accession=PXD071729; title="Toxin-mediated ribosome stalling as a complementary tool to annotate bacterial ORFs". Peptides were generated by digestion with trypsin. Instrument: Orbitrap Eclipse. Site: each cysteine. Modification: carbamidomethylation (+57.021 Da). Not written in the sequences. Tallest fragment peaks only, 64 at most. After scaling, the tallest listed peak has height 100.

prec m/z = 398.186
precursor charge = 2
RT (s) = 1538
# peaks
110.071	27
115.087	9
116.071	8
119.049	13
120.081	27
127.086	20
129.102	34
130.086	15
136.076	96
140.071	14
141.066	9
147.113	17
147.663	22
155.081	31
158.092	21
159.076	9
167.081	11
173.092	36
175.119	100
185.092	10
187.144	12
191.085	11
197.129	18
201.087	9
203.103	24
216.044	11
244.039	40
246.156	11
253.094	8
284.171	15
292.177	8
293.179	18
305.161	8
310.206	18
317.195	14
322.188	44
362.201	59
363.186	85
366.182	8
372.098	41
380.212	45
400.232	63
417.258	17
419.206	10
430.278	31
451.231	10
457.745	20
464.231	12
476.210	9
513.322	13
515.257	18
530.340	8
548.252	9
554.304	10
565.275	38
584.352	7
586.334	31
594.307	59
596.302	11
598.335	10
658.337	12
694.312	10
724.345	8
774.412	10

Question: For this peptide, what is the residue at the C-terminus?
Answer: R (arginine).

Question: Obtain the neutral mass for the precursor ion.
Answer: Taking the proton mass 1.00728 off the m/z and then multiplying by 2 gives 794.357 Da.

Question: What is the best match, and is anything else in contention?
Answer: TETM(ox)AAR
ID confidence: 0.99
Close rivals: nothing close

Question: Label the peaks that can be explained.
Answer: 175.119 y1, 400.232 y4-64, 565.275 y5, 203.103 a2, 158.092 y1-17, 317.195 y3, 464.231 y4, 246.156 y2, 694.312 y6, 548.252 y5-17

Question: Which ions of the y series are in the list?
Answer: y1, y2, y3, y4, y5 and y6.

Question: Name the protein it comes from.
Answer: DNA 3'-5' helicase (Rv3201c, O53347), residues 50 to 56.